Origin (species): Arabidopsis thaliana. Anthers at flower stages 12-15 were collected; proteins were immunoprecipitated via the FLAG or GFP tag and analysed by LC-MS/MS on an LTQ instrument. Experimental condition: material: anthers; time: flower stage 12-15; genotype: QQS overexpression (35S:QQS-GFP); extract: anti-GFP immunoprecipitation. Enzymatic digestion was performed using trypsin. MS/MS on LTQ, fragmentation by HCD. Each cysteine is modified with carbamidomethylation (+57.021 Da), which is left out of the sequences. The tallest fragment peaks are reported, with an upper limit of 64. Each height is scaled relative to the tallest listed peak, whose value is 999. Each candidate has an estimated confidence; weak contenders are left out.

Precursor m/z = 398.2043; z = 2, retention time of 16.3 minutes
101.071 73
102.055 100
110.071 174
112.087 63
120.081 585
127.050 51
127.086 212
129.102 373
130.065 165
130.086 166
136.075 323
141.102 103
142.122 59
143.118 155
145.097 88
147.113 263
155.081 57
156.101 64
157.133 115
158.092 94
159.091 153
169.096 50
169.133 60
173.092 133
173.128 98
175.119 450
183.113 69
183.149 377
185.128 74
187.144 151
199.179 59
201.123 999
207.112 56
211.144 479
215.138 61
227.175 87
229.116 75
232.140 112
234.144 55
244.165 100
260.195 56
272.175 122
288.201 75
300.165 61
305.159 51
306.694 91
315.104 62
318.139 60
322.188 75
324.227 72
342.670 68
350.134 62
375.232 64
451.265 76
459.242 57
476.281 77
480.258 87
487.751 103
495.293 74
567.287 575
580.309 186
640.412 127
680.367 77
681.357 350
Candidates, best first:
1. DISGTFR (very likely, 95%)
Formula: C34H54N10O12 | Theoretical neutral mass: 794.3923 Da | Explained intensity: 32% | Cleavages seen: 5 of 6 | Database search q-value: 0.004
Annotation:
  175.119 y1
  322.188 y2
  480.258 y4
  567.287 y5
  680.367 y6
  229.116 b2
  158.092 y1-NH3
  305.159 y2-NH3
  201.123 a2
  112.087 Imm-R-NH3
  120.081 Imm-F